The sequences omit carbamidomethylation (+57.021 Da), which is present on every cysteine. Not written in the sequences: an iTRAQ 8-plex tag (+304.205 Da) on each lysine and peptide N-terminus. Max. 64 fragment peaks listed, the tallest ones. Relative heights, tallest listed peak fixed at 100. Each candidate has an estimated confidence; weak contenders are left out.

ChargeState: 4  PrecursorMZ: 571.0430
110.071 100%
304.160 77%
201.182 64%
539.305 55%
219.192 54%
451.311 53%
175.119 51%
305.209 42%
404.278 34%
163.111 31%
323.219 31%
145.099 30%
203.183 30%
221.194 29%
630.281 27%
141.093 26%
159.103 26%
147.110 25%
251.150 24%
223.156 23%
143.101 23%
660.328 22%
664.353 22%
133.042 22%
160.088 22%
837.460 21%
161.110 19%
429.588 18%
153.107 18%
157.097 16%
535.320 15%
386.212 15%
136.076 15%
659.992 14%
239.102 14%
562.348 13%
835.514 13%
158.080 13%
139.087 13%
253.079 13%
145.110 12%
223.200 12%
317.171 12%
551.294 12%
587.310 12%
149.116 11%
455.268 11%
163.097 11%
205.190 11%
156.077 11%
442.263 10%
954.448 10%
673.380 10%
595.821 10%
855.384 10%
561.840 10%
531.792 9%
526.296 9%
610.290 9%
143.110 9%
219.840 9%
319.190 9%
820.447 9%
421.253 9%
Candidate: VMCCVHQKPNDER (0.99)
Monoisotopic mass: 2280.1387 Da
Error: +1.8 ppm
Backbone bonds with an ion: 9 of 12
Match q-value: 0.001
Precursor neutral mass: 2280.143 Da
Residues whose order the peaks leave open: P9-D11
Peak assignments:
110.071 100% = immonium H
304.160 77% = y2
201.182 64% = ?
539.305 55% = ?
219.192 54% = ?
451.311 53% = ?
175.119 51% = y1
305.209 42% = ?
404.278 34% = b1
163.111 31% = ?
323.219 31% = ?
145.099 30% = ?
203.183 30% = ?
221.194 29% = ?
630.281 27% = y5
141.093 26% = ?
159.103 26% = ?
147.110 25% = ?
251.150 24% = ?
223.156 23% = ?
143.101 23% = ?
660.328 22% = b11³⁺ M+1
664.353 22% = y8²⁺
133.042 22% = immonium C(cam)
160.088 22% = ?
837.460 21% = ?
161.110 19% = ?
429.588 18% = ?
153.107 18% = ?
157.097 16% = ?
535.320 15% = b2
386.212 15% = ?
136.076 15% = ?
659.992 14% = b11³⁺
239.102 14% = ?
562.348 13% = ?
835.514 13% = ?
158.080 13% = ?
139.087 13% = ?
253.079 13% = ?
145.110 12% = ?
223.200 12% = ?
317.171 12% = ?
551.294 12% = b8³⁺
587.310 12% = y7-NH3²⁺
149.116 11% = ?
455.268 11% = ?
163.097 11% = ?
205.190 11% = ?
156.077 11% = ?
442.263 10% = ?
954.448 10% = b5
673.380 10% = ?
595.821 10% = y7²⁺
855.384 10% = b4
561.840 10% = ?
531.792 9% = y6²⁺
526.296 9% = ?
610.290 9% = b7²⁺
143.110 9% = ?
219.840 9% = ?
319.190 9% = ?
820.447 9% = ?
421.253 9% = ?

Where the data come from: Source organism: Penaeus vannamei. Sample conditions: material: hepatopancreas; treatment: white spot syndrome virus infection; time: 12 h post infection. Digested with trypsin. Acquired on Q Exactive HF.